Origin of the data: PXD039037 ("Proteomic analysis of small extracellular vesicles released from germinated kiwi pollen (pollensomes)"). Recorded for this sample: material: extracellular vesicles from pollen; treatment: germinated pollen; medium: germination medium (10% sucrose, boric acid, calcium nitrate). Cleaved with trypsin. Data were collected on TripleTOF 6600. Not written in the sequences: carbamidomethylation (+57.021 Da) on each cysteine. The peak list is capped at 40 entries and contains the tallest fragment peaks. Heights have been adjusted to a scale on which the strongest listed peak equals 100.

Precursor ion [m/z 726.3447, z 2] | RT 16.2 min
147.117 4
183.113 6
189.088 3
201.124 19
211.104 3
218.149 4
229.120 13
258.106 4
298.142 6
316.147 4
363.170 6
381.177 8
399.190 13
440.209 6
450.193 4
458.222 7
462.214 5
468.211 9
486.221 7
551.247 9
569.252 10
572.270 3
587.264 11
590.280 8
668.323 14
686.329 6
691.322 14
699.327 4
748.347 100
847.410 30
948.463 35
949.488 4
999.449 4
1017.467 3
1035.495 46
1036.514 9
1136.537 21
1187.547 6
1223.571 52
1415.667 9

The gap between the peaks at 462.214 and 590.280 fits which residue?
For a gap of 128.066, the match is glutamine (Q), with residue mass 128.059.

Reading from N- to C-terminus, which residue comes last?
The residue is lysine (K).

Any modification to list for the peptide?
No, none.

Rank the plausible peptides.
EVSTSTVGTQDEAK
Confidence: very high

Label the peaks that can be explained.
internal ST 189.088, a2 201.124, b2-H2O 211.104, y2 218.149, b2 229.120, b3-H2O 298.142, b3 316.147, b4-H2O 399.190, y4 462.214, b5-H2O 486.221, y5-H2O 572.270, b6-H2O 587.264, y5 590.280, b7-H2O 686.329, y6 691.322, y7 748.347, y8 847.410, y9 948.463, y10-H2O 1017.467, y10 1035.495, y11 1136.537, y12 1223.571

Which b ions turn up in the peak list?
b2 and b3.

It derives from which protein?
DNA/RNA-binding protein Alba-like protein (CEY00_Acc04197, A0A2R6RUU7), residues 91 to 104.

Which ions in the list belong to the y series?
y2, y4, y5, y6, y7, y8, y9, y10, y11 and y12.

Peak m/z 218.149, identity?
At m/z 218.149: y2, corresponding to the last 2 residues (AK), charge 1+.